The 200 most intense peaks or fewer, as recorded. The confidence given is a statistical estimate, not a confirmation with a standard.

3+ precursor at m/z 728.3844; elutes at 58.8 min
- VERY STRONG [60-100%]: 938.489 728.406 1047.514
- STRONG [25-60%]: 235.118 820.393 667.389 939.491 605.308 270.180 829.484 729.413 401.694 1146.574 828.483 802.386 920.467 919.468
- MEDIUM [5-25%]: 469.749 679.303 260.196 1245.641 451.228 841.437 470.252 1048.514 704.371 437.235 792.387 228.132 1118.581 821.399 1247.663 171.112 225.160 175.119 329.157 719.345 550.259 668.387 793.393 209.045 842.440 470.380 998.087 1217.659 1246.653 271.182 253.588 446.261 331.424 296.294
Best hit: RGDYLGGTVQVVPHVTDEIK, confident, 99%
Elemental formula: C96H155N27O31 | Precursor mass error: -3.1 ppm | Bonds covered: 11 of 19 | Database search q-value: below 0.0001 | Source protein: CTP synthase (pyrG, A0A0K2GFH0) | Residues: 104-123 | Neutral mass: 2182.131 Da
Identified fragments: y_2 (260.196); y_6 (704.371); y_7 (841.437); y_8 (938.489); y_8^2 (469.749); b_3 (329.157); b_5 (605.308); b_7 (719.345); b_8 (820.393); b_9 (919.468); b_10 (1047.514); b_11 (1146.574); b_12 (1245.641); y_8-H2O (920.467); y_11-NH3 (1247.663); b_8-H2O (802.386); b_8-H2O^2 (401.694); b_9-H2O^2 (451.228); a_12 (1217.659); int. LG (171.112); int. VQ (228.132); int. PH (235.118); int. PHVTD (550.259); int. PHVTDE (679.303); y_8^2+i (470.252); b_8+i (821.399); y_7+i (842.440); y_8+i (939.491); b_10+i (1048.514); b_12+i (1246.653)

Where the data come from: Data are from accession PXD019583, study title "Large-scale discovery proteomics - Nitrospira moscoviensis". Source species: Nitrospira moscoviensis. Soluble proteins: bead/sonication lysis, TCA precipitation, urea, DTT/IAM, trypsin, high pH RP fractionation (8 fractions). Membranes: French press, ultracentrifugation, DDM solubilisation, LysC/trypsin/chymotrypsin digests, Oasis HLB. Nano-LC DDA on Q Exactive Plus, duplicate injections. Enzyme used for proteolysis: trypsin.